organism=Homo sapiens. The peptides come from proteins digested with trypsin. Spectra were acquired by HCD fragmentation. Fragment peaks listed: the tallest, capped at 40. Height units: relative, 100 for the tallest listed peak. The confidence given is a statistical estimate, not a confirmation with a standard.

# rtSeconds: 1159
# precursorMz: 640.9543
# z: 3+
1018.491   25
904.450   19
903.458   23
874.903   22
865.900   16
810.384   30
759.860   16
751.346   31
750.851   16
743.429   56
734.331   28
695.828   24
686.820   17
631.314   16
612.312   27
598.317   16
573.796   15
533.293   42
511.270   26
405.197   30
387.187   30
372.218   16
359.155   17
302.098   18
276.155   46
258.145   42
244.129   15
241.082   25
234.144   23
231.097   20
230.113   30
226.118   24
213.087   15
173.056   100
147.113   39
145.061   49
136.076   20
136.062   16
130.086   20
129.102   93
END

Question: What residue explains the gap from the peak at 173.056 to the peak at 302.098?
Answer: It works out to 129.042, which fits glutamate (E) (residue mass 129.043).

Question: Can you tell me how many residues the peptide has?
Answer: It contains 15 residues.

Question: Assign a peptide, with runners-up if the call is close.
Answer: [Carbamyl]-EETQEDKDC[Carbamidomethyl]PIKEEK, 99%

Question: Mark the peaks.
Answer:
| m/z | ion |
|---|---|
| 147.113 | y(1) |
| 276.155 | y(2) |
| 405.197 | y(3) |
| 533.293 | y(4) |
| 743.429 | y(6) |
| 372.218 | y(6)^2+ |
| 903.458 | y(7) |
| 1018.491 | y(8) |
| 573.796 | y(9)^2+ |
| 631.314 | y(10)^2+ |
| 695.828 | y(11)^2+ |
| 759.860 | y(12)^2+ |
| 810.384 | y(13)^2+ |
| 874.903 | y(14)^2+ |
| 173.056 | b(1) |
| 302.098 | b(2) |
| 129.102 | y(1)-H2O |
| 130.086 | y(1)-NH3 |
| 258.145 | y(2)-H2O |
| 387.187 | y(3)-H2O |
| 686.820 | y(11)-H2O^2+ |
| 750.851 | y(12)-H2O^2+ |
| 751.346 | y(12)-NH3^2+ |
| 865.900 | y(14)-H2O^2+ |
| 145.061 | a(1) |
| 213.087 | int ET-H2O |
| 230.113 | int TQ |
| 231.097 | int ET |
| 244.129 | int DK |
| 359.155 | int ETQ |